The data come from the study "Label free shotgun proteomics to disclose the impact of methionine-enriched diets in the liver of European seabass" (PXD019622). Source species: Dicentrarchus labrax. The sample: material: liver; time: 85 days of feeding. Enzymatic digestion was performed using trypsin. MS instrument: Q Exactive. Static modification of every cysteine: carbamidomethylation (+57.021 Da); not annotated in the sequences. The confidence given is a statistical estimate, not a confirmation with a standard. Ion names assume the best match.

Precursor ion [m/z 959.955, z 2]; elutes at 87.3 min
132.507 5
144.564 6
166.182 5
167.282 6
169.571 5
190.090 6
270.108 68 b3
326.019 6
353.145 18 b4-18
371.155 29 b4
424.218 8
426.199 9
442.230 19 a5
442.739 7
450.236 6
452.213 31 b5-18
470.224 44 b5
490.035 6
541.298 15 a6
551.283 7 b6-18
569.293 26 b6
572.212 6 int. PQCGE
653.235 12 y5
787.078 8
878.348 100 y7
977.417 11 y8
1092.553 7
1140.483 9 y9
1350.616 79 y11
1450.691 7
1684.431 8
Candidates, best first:
  PGDTVVPLYVPQCGECK, almost certain, 99%
Mods: only the fixed ones; Explained intensity: 82%; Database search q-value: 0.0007; Stretches of unproven order: P1-D3, P7-L8, P11-Q12, C13-K17